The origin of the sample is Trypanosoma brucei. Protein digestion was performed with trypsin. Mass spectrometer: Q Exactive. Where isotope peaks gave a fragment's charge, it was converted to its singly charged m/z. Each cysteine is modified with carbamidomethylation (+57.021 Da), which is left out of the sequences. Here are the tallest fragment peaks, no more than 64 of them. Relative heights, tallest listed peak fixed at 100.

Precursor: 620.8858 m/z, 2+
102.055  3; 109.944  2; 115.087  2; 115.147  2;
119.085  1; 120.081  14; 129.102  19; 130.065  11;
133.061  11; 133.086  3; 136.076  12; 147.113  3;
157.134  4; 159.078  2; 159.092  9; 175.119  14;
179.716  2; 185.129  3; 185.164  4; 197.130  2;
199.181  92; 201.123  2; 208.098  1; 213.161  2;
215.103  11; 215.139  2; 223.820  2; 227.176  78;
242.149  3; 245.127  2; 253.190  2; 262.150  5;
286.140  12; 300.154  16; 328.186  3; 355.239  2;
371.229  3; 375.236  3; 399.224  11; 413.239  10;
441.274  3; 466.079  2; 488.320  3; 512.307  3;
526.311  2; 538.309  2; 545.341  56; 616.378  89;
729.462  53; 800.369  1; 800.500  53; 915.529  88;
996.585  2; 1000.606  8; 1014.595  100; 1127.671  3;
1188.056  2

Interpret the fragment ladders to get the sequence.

In neutral form, the 2+ precursor at m/z 620.8858 has a mass of 1239.757 Da.

y fragments, read from the C-terminus, starting with one water and one proton (19.018):
y1 175.119: +156.101 = R
y2 262.150: +87.031 = S
y3 375.236: +113.086 = L/I
y4 488.320: +113.084 = L/I
y5 545.341: +57.021 = G
y6 616.378: +71.037 = A
y7 729.462: +113.084 = L/I
y8 800.500: +71.038 = A
y9 915.529: +115.029 = D
y10 1014.595: +99.066 = V
y11 1127.671: +113.076 = L/I
Between the last y ion and the whole peptide (MH+): 113.09 = L/I

Stepping through the b ions from the N-terminus, beginning from a proton (1.007):
b2 227.176: +226.169 = perhaps L/I + L/I
b4 441.274: +214.098 = maybe D + V; order not shown
b5 512.307: +71.033 = A

The spectrum is assigned to LLVDAIAGLLSR, calculated mass 1239.755 Da. The steps do not tell L from I, so the letters chosen there are not shown by the ladders.

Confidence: secure, 99%
Peak assignments: y10 at 1014.595; a2 at 199.181; y6 at 616.378; y9 at 915.529; b2 at 227.176; y5 at 545.341; y8 at 800.500; y7 at 729.462; int DAI at 300.154; y1 at 175.119; int VDA at 286.140; int VD at 215.103; int LVDA at 399.224; y2 at 262.150; int AI-CO at 157.134; int LV-CO at 185.164; int AI at 185.129; int GLLS at 371.229; y4 at 488.320; y3 at 375.236; b5 at 512.307; y11 at 1127.671; int LVD at 328.186; b4 at 441.274; int IAG at 242.149; int LV at 213.161; int LS at 201.123; y2-NH3 at 245.127; y10-H2O at 996.585